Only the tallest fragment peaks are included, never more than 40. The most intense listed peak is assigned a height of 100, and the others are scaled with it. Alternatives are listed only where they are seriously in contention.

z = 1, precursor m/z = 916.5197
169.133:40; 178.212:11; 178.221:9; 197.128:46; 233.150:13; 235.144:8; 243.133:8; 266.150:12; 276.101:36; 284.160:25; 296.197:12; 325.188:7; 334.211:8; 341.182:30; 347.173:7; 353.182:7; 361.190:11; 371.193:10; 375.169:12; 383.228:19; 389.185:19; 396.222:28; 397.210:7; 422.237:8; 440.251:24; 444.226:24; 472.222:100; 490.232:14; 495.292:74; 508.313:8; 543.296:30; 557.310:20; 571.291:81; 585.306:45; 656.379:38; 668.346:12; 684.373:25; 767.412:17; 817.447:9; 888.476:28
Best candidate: VPVSGMITI [0.99]
Molecular formula: C41H73N9O12S; Monoisotopic mass: 915.5099 Da; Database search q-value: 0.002; Measured neutral mass: 915.512 Da
Peak annotations: 169.13 a2, 197.13 b2, 233.15 y2, 266.15 int. PVS-H2O, 276.10 int. SGM, 284.16 int. PVS, 296.20 b3, 341.18 int. PVSG, 375.17 int. VSGM, 383.23 b4, 389.19 int. SGMI, 422.24 b5-H2O, 440.25 b5, 472.22 int. PVSGM, 543.30 a6, 571.29 b6, 585.31 int. PVSGMI, 656.38 a7, 684.37 b7, 767.41 b8-H2O, 817.45 y8

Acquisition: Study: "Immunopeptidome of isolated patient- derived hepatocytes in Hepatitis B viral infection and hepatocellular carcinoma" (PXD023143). Source species: Homo sapiens. Sample conditions: extract: HLA-I bound peptides (immunoprecipitation). The analysis was done without digesting the sample with a protease. Spectra from Orbitrap Fusion Lumos, fragmentation method HCD.